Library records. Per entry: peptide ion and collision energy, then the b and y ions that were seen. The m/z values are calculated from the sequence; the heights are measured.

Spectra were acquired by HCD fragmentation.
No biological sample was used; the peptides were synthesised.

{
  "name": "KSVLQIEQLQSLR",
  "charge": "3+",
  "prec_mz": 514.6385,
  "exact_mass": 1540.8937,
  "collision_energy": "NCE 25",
  "x": [175.1190, 252.1505, 278.6763, 288.2030, 308.6925, 315.2027, 335.2183, 372.7218, 375.2350, 399.7396, 428.2867, 437.2431, 463.7689, 493.7851, 503.2936, 520.3110, 556.3453, 557.8144, 584.3402, 616.3777, 627.8563, 669.4294, 744.4363, 798.4720, 873.4789, 926.5306, 986.5629, 1039.6146],
  "h": [0.08, 0.08, 0.17, 0.07, 0.11, 0.05, 0.05, 0.06, 0.52, 0.15, 0.18, 0.03, 0.20, 0.07, 1.00, 0.07, 0.64, 0.01, 0.01, 0.67, 0.01, 0.52, 0.65, 0.31, 0.25, 0.45, 0.05, 0.09],
  "ann": ["y1", "y4²⁺", "b5²⁺", "y2", "y5²⁺", "b3", "b6²⁺", "y6²⁺", "y3", "b7²⁺", "b4", "y7²⁺", "b8²⁺", "y8²⁺", "y4", "b9²⁺", "b5", "y9²⁺", "b10²⁺", "y5", "b11²⁺", "b6", "y6", "b7", "y7", "b8", "y8", "b9"]
}

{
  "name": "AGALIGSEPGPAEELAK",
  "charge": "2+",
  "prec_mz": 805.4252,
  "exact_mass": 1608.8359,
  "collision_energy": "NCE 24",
  "x": [129.0659, 147.1128, 200.1030, 218.1499, 313.1870, 331.2340, 426.2711, 456.2453, 460.2766, 483.2926, 570.3246, 589.3192, 649.3353, 699.3672, 705.8774, 757.4091, 796.4199, 814.4305, 911.4833, 1040.5259, 1127.5579, 1184.5793, 1297.6635],
  "h": [0.02, 0.06, 0.13, 0.04, 0.51, 0.03, 0.24, 0.02, 0.03, 0.06, 0.07, 0.02, 0.13, 0.22, 0.06, 0.04, 0.20, 0.04, 1.00, 0.12, 0.17, 0.76, 0.17],
  "ann": ["b2", "y1", "b3", "y2", "b4", "y3", "b5", "y9²⁺", "y4", "b6", "b7", "y5", "y13²⁺", "b8", "y14²⁺", "y7", "b9", "y8", "y9", "y10", "y11", "y12", "y13"]
}

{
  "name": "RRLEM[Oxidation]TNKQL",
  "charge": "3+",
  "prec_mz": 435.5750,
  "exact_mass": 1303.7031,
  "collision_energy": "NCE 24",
  "x": [132.1019, 213.6504, 260.1605, 278.1717, 459.2347, 523.2822, 587.3115],
  "h": [0.03, 0.01, 0.07, 0.02, 0.13, 1.00, 0.05],
  "ann": ["y1", "b3²⁺", "y2", "b4²⁺", "b7²⁺", "b8²⁺", "b9²⁺"]
}

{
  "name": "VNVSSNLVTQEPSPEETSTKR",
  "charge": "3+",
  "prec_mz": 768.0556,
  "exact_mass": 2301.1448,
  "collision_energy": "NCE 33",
  "x": [175.1190, 214.1186, 303.2139, 313.1870, 361.1956, 400.2191, 404.2616, 425.7169, 474.2433, 487.2511, 491.2936, 517.7593, 566.2856, 592.3413, 601.2940, 630.8069, 694.8362, 714.3781, 721.3839, 745.3601, 794.8943, 813.4465, 850.4265, 851.4363, 908.4578, 947.4792, 951.9738, 995.4898, 1034.5112, 1045.0240, 1102.0455, 1131.5641, 1171.5953, 1260.6067, 1388.6652, 1489.7129, 1588.7812],
  "h": [0.08, 1.00, 0.02, 0.12, 0.01, 0.04, 0.02, 0.01, 0.29, 0.02, 0.05, 0.05, 0.21, 0.11, 0.02, 0.02, 0.02, 0.09, 0.09, 0.12, 0.08, 0.02, 0.05, 0.04, 0.03, 0.30, 0.05, 0.13, 0.09, 0.06, 0.03, 0.93, 0.01, 0.18, 0.06, 0.24, 0.05],
  "ann": ["y1", "b2", "y2", "b3", "y6²⁺", "b4", "y3", "y7²⁺", "y8²⁺", "b5", "y4", "y9²⁺", "y10²⁺", "y5", "b6", "y11²⁺", "y12²⁺", "b7", "y6", "y13²⁺", "y14²⁺", "b8", "y7", "y15²⁺", "y16²⁺", "y8", "y17²⁺", "y18²⁺", "y9", "y19²⁺", "y20²⁺", "y10", "b11", "y11", "y12", "y13", "y14"]
}

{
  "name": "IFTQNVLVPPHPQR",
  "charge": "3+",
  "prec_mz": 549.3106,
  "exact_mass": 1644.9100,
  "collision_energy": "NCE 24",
  "x": [175.1190, 200.6188, 261.1598, 269.1483, 303.1775, 317.6746, 362.2074, 366.2010, 400.2303, 415.7352, 472.2773, 490.2660, 521.8115, 537.2892, 578.8329, 604.3090, 634.3420, 642.8622, 672.3771, 693.3860, 703.3774, 731.3947, 766.9202, 816.4614, 830.4631, 915.5298, 943.5472, 1042.6156, 1156.6586],
  "h": [0.01, 0.01, 0.20, 0.05, 0.01, 0.02, 0.04, 1.00, 0.07, 0.08, 0.09, 0.01, 0.06, 0.02, 0.13, 0.03, 0.10, 0.07, 0.01, 0.44, 0.08, 0.52, 0.10, 0.04, 0.06, 0.04, 0.05, 0.01, 0.01],
  "ann": ["y1", "y3²⁺", "b2", "y4²⁺", "y2", "y5²⁺", "b3", "y6²⁺", "y3", "y7²⁺", "y8²⁺", "b4", "y9²⁺", "y4", "y10²⁺", "b5", "y5", "y11²⁺", "b12²⁺", "y12²⁺", "b6", "y6", "y13²⁺", "b7", "y7", "b8", "y8", "y9", "y10"]
}

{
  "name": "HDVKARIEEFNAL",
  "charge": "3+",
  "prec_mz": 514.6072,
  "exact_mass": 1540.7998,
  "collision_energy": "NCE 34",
  "x": [132.1019, 203.1390, 253.0931, 352.1616, 475.2643, 480.2565, 496.2640, 539.7856, 613.3198, 670.3413, 705.8599],
  "h": [0.78, 0.20, 0.60, 0.10, 0.14, 0.06, 0.05, 0.69, 0.48, 1.00, 0.21],
  "ann": ["y1", "y2", "b2", "b3", "b8²⁺", "b4", "y8²⁺", "b9²⁺", "b10²⁺", "b11²⁺", "b12²⁺"]
}

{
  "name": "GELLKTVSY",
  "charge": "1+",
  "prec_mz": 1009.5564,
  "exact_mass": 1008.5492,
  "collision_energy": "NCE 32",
  "x": [182.0812, 187.0713, 269.1132, 300.1554, 413.2395, 469.2293, 541.3344, 597.3243, 642.3821, 710.4083, 741.4505, 823.4924, 828.4825],
  "h": [0.01, 0.19, 0.04, 1.00, 0.26, 0.01, 0.07, 0.21, 0.37, 0.04, 0.17, 0.01, 0.05],
  "ann": ["y1", "b2", "y2", "b3", "b4", "y4", "b5", "y5", "b6", "y6", "b7", "y7", "b8"]
}

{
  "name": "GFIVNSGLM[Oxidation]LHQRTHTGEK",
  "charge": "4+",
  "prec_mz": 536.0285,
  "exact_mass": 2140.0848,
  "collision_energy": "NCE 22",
  "x": [147.1128, 205.0972, 318.1812, 417.2496, 478.7491, 508.5964, 524.2768, 537.6071, 547.2785, 575.6214, 603.6457, 608.6442, 618.3246, 646.3389, 657.3372, 672.3311, 677.3383, 733.8802, 762.3910, 805.9070, 854.4410, 862.9285, 912.4627],
  "h": [0.02, 0.16, 0.19, 0.04, 0.01, 0.04, 0.03, 0.17, 0.04, 0.70, 0.05, 1.00, 0.02, 0.65, 0.12, 0.02, 0.02, 0.02, 0.09, 0.15, 0.03, 0.20, 0.02],
  "ann": ["y1", "b2", "b3", "b4", "y8²⁺", "y13³⁺", "b14³⁺", "y14³⁺", "y9²⁺", "y15³⁺", "b16³⁺", "y16³⁺", "b6", "y17³⁺", "b12²⁺", "y6", "y11²⁺", "y12²⁺", "y13²⁺", "y14²⁺", "b15²⁺", "y15²⁺", "y16²⁺"]
}

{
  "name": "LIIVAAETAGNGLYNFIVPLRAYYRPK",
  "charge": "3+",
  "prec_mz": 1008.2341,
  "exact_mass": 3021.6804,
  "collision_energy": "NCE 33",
  "x": [147.1128, 227.1754, 244.1656, 340.2595, 400.2667, 439.3279, 510.3650, 563.3300, 581.4021, 582.3378, 631.8720, 688.4141, 726.3933, 761.9483, 797.4304, 818.9697, 900.5014, 957.0435, 985.5542, 1042.5757, 1071.0864, 1106.6050, 1157.1288, 1163.6683, 1221.6500, 1257.1686, 1292.6871, 1342.2214, 1390.2683],
  "h": [0.03, 1.00, 0.05, 0.57, 0.02, 0.12, 0.06, 0.03, 0.06, 0.14, 0.05, 0.02, 0.03, 0.03, 0.05, 0.07, 0.09, 0.05, 0.32, 0.18, 0.58, 0.40, 0.54, 0.04, 0.38, 0.44, 0.62, 0.25, 0.02],
  "ann": ["y1", "b2", "y2", "b3", "y3", "b4", "b5", "y4", "b6", "y9²⁺", "y10²⁺", "y11²⁺", "y5", "y12²⁺", "y6", "y13²⁺", "y14²⁺", "y15²⁺", "y16²⁺", "y17²⁺", "y18²⁺", "y19²⁺", "y20²⁺", "y9", "y21²⁺", "y22²⁺", "y23²⁺", "y24²⁺", "b25²⁺"]
}